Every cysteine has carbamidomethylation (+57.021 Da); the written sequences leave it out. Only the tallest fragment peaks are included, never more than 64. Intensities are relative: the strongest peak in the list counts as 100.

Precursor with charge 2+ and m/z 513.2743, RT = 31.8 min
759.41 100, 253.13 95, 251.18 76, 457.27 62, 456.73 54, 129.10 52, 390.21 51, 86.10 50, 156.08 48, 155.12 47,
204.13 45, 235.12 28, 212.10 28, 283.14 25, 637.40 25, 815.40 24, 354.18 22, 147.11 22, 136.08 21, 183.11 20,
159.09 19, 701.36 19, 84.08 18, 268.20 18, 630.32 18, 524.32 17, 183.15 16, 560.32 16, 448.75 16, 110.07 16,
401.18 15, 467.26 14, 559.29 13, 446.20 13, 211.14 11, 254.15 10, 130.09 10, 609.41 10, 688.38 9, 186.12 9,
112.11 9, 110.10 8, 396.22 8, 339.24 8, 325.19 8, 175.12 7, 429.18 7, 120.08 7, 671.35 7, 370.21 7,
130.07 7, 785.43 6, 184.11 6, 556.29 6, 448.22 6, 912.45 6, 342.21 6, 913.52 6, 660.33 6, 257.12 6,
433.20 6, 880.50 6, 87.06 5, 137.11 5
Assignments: 156.08: y1 +H | 253.13: y2 +P | 354.18: y3 +T | 467.26: y4 +I | 630.32: y5 +Y | 701.36: y6 +A | 815.40: y7 +N | 912.45: y8 +P | 456.73: y8(2+) | 211.14: b2 +LP | 325.19: b3 +N | 396.22: b4 +A | 559.29: b5 +Y | 235.12: y2-18 | 448.22: y8-17(2+) | 183.15: a2 | 283.14: PNA internal | 446.20: PNAY internal | 660.33: PNAYIT internal | 86.10: immonium L/I | 87.06: immonium N | 110.07: immonium H | 136.08: immonium Y
Peptide candidates:
  LPNAYITPH (prob. 99%)
Modified residues: none
Elemental formula: C48H72N12O13
Precursor error: -0.1 ppm
Matched intensity: 39%
Bonds covered: 8 of 8
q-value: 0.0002
Measured neutral mass: 1024.534 Da

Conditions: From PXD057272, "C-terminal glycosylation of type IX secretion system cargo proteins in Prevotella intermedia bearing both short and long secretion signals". Organism of origin: Prevotella intermedia ATCC 25611 = DSM 20706. The sample: strain: ATCC 25611; medium: brain-heart infusion and tryptic soy broth with hemin, vitamin K and cysteine; time: 24 h growth. Proteins were subjected to digestion with trypsin. Run on Orbitrap Fusion Lumos.